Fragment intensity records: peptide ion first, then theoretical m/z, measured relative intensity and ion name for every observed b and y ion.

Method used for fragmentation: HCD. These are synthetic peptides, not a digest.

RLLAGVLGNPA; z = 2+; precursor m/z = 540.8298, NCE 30
187.108 100 y2
301.151 3 y3
447.780 2 b9++
454.314 2 b4
471.256 2 y5
496.306 1 b10++
511.335 1 b5
610.404 14 b6
723.488 10 b7
780.509 15 b8
894.552 74 b9

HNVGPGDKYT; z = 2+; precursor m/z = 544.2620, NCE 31
120.066 48 y1
252.109 89 b2
283.129 45 y2
351.178 44 b3
408.199 23 b4
411.224 16 y3
475.733 91 y9++
484.733 100 b9++
526.251 11 y4
562.273 21 b6
677.300 84 b7
680.325 12 y6
737.346 40 y7
805.395 55 b8
836.415 31 y8
950.458 29 y9

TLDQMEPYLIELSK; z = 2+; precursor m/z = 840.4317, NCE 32
147.113 7 y1
215.139 38 b2
234.145 14 y2
330.166 19 b3
347.229 10 y3
458.225 8 b4
476.271 30 y4
481.781 4 y8++
589.265 6 b5
589.356 19 y5
702.440 13 y6
718.308 2 b6
865.503 5 y7
962.556 100 y8
1091.598 33 y9
1222.639 29 y10
1350.697 4 y11
1465.724 14 y12

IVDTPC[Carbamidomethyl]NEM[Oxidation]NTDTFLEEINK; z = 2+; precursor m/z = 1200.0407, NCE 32
147.113 14 y1
213.160 40 b2
261.156 100 y2
328.187 42 b3
374.240 50 y3
429.234 32 b4
503.282 65 y4
526.287 2 b5
632.325 61 y5
686.318 4 b6
745.409 50 y6
800.361 5 b7
892.477 27 y7
929.403 8 b8
937.401 5 y15++
985.927 84 y16++
993.525 33 y8
1036.451 11 y17++
1076.439 3 b9
1108.552 24 y9
1209.600 22 y10
1291.529 3 b11
1323.643 23 y11
1470.678 19 y12
1599.721 8 y13
1713.764 10 y14
1873.794 3 y15
1970.847 9 y16

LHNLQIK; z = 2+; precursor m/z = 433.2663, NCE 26
147.113 11 y1
251.150 36 b2
260.197 6 y2
303.672 2 b5++
365.193 5 b3
376.724 100 y6++
388.255 3 y3
478.277 3 b4
501.340 6 y4
606.336 12 b5
615.382 49 y5
719.420 4 b6
752.441 6 y6

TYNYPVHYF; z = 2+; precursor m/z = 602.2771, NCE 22
166.086 14 y1
265.118 40 b2
329.150 6 y2
379.161 19 b3
466.208 9 y3
470.222 5 y7++
542.225 16 b4
551.753 7 y8++
662.330 69 y5
825.393 32 y6
939.436 100 y7
1102.499 5 y8

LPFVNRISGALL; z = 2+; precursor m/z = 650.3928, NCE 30
132.102 12 y1
211.144 38 b2
245.186 36 y2
358.213 15 b3
457.281 10 b4
528.303 100 b10++
584.846 31 b11++
593.851 72 y11++
727.425 10 b6
843.505 36 y8
927.541 10 b8
1055.600 59 b10
1089.641 62 y10
1168.684 13 b11
1186.694 18 y11

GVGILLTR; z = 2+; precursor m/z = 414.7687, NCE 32
157.097 16 b2
175.119 43 y1
214.119 18 b3
276.167 8 y2
389.251 19 y3
502.335 64 y4
615.419 6 y5
672.440 100 y6

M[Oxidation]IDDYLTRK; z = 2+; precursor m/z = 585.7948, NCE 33
147.113 44 y1
261.127 26 b2
303.214 14 y2
340.708 5 y5++
376.154 15 b3
398.222 5 y6++
404.262 36 y3
455.735 5 y7++
491.181 17 b4
517.346 39 y4
680.409 63 y5
795.436 43 y6
910.463 100 y7
1023.547 10 y8

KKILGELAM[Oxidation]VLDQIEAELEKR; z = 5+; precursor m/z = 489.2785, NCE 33
129.102 10 b2++
175.119 21 y1
257.197 3 b2
273.174 5 y4++
303.214 31 y2
334.200 14 b9+++
335.218 2 b6++
337.695 3 y5++
370.281 4 b3
373.214 17 y6++
391.760 9 b7++
410.882 1 y10+++
427.279 63 b8++
432.257 15 y3
437.735 30 y7++
483.365 7 b4
494.277 39 y8++
500.797 100 b9++
540.387 1 b5
545.341 23 y4
550.331 44 b10++
558.306 13 y9++
615.820 71 y10++
664.386 5 b12++
669.429 7 b6
672.362 13 y11++
674.383 21 y5
721.896 3 y12++
728.416 4 b13++
745.420 43 y6
782.513 4 b7
853.551 8 b8
874.463 52 y7
987.547 19 y8
1000.586 8 b9
1099.654 2 b10

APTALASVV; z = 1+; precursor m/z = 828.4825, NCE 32
169.097 9 b2
217.155 2 y2
270.145 61 b3
304.187 2 y3
341.182 78 b4
454.266 100 b5
488.308 2 y5
525.303 53 b6
612.335 19 b7
711.404 7 b8

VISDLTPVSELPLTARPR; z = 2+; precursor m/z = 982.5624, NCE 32
175.119 6 y1
213.160 17 b2
272.172 19 y2
300.192 3 b3
415.219 25 b4
428.273 4 y3
499.310 2 y4
528.303 6 b5
570.330 2 y10++
600.358 4 y5
629.350 11 b6
668.391 53 y12++
718.915 18 y13++
726.403 2 b7
775.457 100 y14++
810.494 26 y7
825.472 2 b8
832.970 7 y15++
876.486 13 y16++
923.578 17 y8
933.028 4 y17++
1041.546 2 b10
1052.621 5 y9
1139.653 9 y10
1238.722 2 y11
1335.774 43 y12
1436.822 6 y13
1692.953 4 b16

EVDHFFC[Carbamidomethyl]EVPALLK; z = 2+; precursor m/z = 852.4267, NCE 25
147.113 20 y1
260.197 40 y2
481.204 40 b4
541.371 100 y5
628.273 60 b5
680.858 80 y11++
738.371 60 y12++
775.341 20 b6
929.512 40 y8
1064.414 20 b8
1076.581 80 y9
1163.483 100 b9
1223.649 60 y10
1444.657 40 b12